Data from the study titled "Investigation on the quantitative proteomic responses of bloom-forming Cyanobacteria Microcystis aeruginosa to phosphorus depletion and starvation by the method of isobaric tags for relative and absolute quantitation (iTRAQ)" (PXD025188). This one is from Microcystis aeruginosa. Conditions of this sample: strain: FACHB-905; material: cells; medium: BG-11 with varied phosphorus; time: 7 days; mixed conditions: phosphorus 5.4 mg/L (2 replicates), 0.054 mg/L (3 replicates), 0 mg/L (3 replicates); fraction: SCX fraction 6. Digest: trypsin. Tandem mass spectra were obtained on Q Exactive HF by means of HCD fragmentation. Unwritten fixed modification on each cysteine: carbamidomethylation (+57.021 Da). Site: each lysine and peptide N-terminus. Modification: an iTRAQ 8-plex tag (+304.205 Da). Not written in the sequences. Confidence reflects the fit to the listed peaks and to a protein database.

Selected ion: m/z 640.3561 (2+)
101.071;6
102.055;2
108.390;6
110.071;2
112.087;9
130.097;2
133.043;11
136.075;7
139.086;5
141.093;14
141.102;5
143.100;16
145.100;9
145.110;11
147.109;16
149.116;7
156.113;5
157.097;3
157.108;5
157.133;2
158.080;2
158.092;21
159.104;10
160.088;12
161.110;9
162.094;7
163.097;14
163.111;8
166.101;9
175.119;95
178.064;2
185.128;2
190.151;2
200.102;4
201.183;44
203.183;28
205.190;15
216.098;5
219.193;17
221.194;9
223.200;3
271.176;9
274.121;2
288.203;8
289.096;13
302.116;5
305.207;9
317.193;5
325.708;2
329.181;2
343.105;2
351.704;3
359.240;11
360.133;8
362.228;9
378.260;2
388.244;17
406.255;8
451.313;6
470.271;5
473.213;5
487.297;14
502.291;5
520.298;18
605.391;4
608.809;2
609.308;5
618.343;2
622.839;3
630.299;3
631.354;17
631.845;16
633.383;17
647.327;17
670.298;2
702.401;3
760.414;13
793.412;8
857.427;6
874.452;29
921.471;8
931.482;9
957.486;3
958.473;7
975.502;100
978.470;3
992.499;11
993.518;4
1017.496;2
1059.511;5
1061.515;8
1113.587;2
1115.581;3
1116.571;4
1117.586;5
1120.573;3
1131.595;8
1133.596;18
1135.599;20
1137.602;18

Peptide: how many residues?
The peptide is 8 residues long.

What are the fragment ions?
175.119 [y1]; 288.203 [y2]; 359.240 [y3]; 487.297 [y4]; 647.327 [y5]; 760.414 [y6]; 874.452 [y7]; 406.255 [b1]; 520.298 [b2]; 633.383 [b3]; 793.412 [b4]; 921.471 [b5]; 992.499 [b6]; 157.108 [y1-H2O]; 158.092 [y1-NH3]; 271.176 [y2-NH3]; 470.271 [y4-NH3]; 630.299 [y5-NH3]; 857.427 [y7-NH3]; 502.291 [b2-H2O]; 378.260 [a1]; 605.391 [a3]; 631.354 [precursor-H2O^2+]; 631.845 [precursor-NH3^2+]; 157.133 [internal AI-CO]; 185.128 [internal AI]; 200.102 [internal QA]; 274.121 [internal LC]; 289.096 [internal CQ]; 360.133 [internal CQA]; 473.213 [internal LCQA]; 101.071 [Imm-Q]; 112.087 [Imm-R-NH3]; 133.043 [Imm-C(cam)]

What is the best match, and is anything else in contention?
TNLCQAIR
Confidence in the match: 99%
Next best: none found

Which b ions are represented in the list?
b1, b2, b3, b4, b5 and b6.

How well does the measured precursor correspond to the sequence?
The m/z calculates to 640.3583, so the error is -3.5 ppm.

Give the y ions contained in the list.
y1, y2, y3, y4, y5, y6 and y7.